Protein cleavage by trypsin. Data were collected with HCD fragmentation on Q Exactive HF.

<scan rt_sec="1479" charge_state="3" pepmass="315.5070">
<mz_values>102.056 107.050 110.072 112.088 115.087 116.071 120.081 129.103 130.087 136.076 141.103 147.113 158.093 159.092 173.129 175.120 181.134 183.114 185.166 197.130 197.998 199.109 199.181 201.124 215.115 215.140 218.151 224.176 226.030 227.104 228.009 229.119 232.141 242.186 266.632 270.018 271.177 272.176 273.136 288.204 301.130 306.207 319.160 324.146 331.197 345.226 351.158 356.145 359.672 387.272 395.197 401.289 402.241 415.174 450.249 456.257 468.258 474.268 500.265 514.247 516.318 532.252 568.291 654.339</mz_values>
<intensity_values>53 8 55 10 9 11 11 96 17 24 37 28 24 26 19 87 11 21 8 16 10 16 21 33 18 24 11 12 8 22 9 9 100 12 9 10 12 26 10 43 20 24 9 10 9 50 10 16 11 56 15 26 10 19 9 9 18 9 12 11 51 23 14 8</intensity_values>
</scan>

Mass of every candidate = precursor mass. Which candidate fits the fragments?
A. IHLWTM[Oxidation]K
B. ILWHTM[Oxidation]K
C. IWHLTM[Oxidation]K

It's B: ILWHTM[Oxidation]K. Matched b and y ions per candidate: 2 for A, 5 for B and 2 for C.

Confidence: 99%
Assigned peaks: [(110.07, "Imm-H"), (129.10, "y1-H2O+"), (130.09, "y1-NH3+"), (147.11, "y1+"), (159.09, "Imm-W"), (199.18, "a2+"), (266.63, "y4++"), (331.20, "y3-CH4SO+"), (351.16, "y5-NH3++"), (359.67, "y5++"), (395.20, "y3+"), (468.26, "y4-CH4SO+"), (514.25, "y4-H2O+"), (532.25, "y4+"), (654.34, "y5-CH4SO+")]